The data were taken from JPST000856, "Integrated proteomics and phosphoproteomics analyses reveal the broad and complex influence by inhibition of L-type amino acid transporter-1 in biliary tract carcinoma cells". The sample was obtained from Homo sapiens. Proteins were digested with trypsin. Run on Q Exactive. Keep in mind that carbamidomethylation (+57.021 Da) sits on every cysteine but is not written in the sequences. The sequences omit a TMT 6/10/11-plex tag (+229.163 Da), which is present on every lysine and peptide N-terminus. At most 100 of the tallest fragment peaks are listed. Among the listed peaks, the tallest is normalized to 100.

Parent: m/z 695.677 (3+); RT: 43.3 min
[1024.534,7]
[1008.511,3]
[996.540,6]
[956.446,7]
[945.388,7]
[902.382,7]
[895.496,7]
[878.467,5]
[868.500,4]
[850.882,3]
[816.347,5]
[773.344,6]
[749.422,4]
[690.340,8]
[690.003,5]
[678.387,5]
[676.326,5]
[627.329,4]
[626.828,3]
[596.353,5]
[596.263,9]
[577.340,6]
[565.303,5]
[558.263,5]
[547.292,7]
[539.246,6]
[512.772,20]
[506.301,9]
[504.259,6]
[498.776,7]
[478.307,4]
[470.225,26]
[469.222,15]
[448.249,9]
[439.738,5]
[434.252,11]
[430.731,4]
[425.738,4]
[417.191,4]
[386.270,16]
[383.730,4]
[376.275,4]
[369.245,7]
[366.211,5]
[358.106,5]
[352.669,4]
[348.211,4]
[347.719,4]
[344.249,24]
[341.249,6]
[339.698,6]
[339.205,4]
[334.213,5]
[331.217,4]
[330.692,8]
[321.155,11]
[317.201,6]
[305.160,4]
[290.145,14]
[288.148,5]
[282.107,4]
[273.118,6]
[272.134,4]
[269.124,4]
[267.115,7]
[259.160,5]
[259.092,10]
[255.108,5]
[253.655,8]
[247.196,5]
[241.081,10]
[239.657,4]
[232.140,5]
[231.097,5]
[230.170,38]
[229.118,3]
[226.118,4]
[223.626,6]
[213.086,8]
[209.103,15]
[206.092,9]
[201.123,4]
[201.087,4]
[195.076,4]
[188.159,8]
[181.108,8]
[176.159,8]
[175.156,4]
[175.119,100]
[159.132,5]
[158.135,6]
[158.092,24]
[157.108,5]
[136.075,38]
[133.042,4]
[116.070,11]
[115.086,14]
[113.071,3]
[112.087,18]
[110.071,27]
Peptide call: RHATAEEVEEEERDR (high, 99%)
Modified residues: only the fixed ones
Elemental formula: C81[13C]4H138N27[15N]O33
Share of listed intensity explained: 55%
Bond coverage: 11 of 14
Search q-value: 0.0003
Protein match: Ribosome biogenesis protein BRX1 homolog (BRIX1, Q8TDN6)
Organism: Homo sapiens
Order not shown by the fragments: H2-T4, V8-E9
Peak identities: Imm-H 110.071; Imm-R-NH3 112.087; y1-H2O 157.108; y1-NH3 158.092; y1 175.119; int(HA-CO) 181.108; int(AE) 201.087; int(EV-CO) 201.123; int(HA) 209.103; y3^2+ 223.626; int(EV) 229.118; tag ion 230.170; int(EE-CO) 231.097; int(EE-H2O) 241.081; b2-NH3^2+ 253.655; int(EE) 259.092; y2-H2O 272.134; y2-NH3 273.118; y4^2+ 288.148; y2 290.145; b4-H2O^2+ 339.205; b4-NH3^2+ 339.698; b4^2+ 348.211; y5^2+ 352.669; b5^2+ 383.730; b1 386.270; y6^2+ 417.191; b6-NH3^2+ 439.738; b6^2+ 448.249; b7-NH3^2+ 504.259; b2-NH3 506.301; b7^2+ 512.772; y4-NH3 558.263; b3-NH3 577.340; b9^2+ 626.828; b9^2+ iso1 627.329; b4-NH3 678.387; precursor-NH3^3+ 690.003; precursor-NH3^3+ iso1 690.340; b5-NH3 749.422; y6-NH3 816.347; b6-NH3 878.467; b6 895.496; y7-NH3 945.388; a7 996.540; b7 1024.534